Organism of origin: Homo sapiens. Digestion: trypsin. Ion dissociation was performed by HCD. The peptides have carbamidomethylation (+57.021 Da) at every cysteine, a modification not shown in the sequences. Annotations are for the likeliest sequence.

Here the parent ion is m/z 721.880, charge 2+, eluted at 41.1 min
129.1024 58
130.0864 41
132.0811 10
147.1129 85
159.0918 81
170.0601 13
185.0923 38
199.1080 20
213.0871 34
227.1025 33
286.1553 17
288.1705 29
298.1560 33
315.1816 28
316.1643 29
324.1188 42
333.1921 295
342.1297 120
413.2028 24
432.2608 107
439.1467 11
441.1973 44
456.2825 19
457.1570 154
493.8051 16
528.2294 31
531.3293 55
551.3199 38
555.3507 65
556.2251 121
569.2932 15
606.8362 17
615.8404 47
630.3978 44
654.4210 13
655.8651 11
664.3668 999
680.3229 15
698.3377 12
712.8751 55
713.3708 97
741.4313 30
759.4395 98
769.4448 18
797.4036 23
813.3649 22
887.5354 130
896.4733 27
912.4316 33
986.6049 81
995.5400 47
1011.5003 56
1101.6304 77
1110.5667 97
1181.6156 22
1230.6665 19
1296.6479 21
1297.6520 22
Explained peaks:
129.1024: y1-H2O
130.0864: y1-NH3
147.1129: y1
159.0918: W immonium
185.0923: a2
199.1080: int. PE-CO
213.0871: b2
227.1025: int. PE
286.1553: int. VW
315.1816: y2-H2O
316.1643: y2-NH3
324.1188: b3-H2O
333.1921: y2
342.1297: b3
432.2608: y3
439.1467: b4-H2O
441.1973: int. PEDV
456.2825: int. VKEV
457.1570: b4
493.8051: y8^2+
528.2294: a5
531.3293: y4
551.3199: y9^2+
556.2251: b5
569.2932: int. PEDVK
606.8362: y10-H2O^2+
615.8404: y10^2+
630.3978: y5
664.3668: y11^2+
698.3377: int. PEDVKE
712.8751: parent-H2O^2+
713.3708: parent-NH3^2+
741.4313: y6-H2O
759.4395: y6
813.3649: b7
887.5354: y7
912.4316: b8
986.6049: y8
1011.5003: b9
1101.6304: y9
1110.5667: b10
1230.6665: y10
1296.6479: b11
1297.6520: b11 iso1
Assignment: DPEDVKEVVVWK
Confidence in the match: very strong, 99%
Alternative assignments: n/a
Mods: none; Share of listed intensity explained: 91%; Bond coverage: 11 of 11; Species: Homo sapiens; Measured neutral mass: 1441.745 Da; Stretches of unproven order: none